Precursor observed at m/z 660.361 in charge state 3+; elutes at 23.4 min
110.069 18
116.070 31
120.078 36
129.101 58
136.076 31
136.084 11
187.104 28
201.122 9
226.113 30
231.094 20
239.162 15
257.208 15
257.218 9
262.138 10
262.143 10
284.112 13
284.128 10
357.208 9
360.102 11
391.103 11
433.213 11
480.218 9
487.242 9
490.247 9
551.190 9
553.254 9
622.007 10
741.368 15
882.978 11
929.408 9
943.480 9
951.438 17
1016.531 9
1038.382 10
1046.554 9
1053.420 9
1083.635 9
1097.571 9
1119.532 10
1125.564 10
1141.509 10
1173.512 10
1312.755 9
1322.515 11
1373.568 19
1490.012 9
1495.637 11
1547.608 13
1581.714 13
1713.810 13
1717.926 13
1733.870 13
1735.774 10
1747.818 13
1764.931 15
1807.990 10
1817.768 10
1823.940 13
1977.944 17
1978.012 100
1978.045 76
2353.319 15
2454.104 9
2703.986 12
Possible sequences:
#1 DVKIQWYKDSLLLDKD (tentative)
Observed mass: 1978.061 Da
Annotated peaks: 136.076 [Y immonium], 187.104 [a2+], 262.138 [y2+], 490.247 [y4+], 622.007 [y15+++], 882.978 [y14++], 1046.554 [y9+], 1717.926 [b14+], 1764.931 [y14+]

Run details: The sample is from Homo sapiens. The sample: run type: fraction series; strain: IHW09061; material: HLA-homozygous B lymphoblastoid cells; medium: RPMI with 15% fetal bovine serum and sodium pyruvate; extract: HLA-DQ-bound peptides (SPVL3 antibody affinity eluate); fraction: RP-HPLC fraction 23. Protease treatment was omitted before the peptides were measured. Analysis was carried out on TripleTOF 5600.